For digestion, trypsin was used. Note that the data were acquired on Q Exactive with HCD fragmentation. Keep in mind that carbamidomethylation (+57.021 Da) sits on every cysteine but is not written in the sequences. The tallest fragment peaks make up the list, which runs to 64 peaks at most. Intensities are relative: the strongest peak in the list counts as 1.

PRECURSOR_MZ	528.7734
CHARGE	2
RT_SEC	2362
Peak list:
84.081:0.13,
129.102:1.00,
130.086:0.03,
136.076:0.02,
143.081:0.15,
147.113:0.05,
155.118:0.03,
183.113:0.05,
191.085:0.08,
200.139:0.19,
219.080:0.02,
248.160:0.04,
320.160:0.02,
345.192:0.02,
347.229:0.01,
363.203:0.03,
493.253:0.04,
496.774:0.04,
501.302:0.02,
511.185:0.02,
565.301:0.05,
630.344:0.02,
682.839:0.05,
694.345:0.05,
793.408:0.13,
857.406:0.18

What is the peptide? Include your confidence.
AKYEAM[+15.9949]VTK
Posterior probability: 99%

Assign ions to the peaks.
* 84.081 = immonium K-NH3
* 129.102 = y1-H2O
* 130.086 = y1-NH3
* 136.076 = immonium Y
* 147.113 = y1
* 183.113 = b2-NH3
* 200.139 = b2
* 248.160 = y2
* 345.192 = b3-H2O
* 347.229 = y3
* 363.203 = b3
* 493.253 = y8^2+
* 496.774 = prec-CH4SO^2+
* 501.302 = y5-CH4SO
* 511.185 = YEAM[+15.9949] internal
* 565.301 = y5
* 630.344 = y6-CH4SO
* 694.345 = y6
* 793.408 = y7-CH4SO
* 857.406 = y7

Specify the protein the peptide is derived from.
HMG box domain-containing protein (TRIADDRAFT_56397, B3RY09, Trichoplax adhaerens), residues 185 to 193.

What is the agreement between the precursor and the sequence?
We calculate m/z 528.7733, so the error is +0.1 ppm.

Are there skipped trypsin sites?
No cut occurred after K2, so the count is 1.

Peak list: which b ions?
b2 and b3.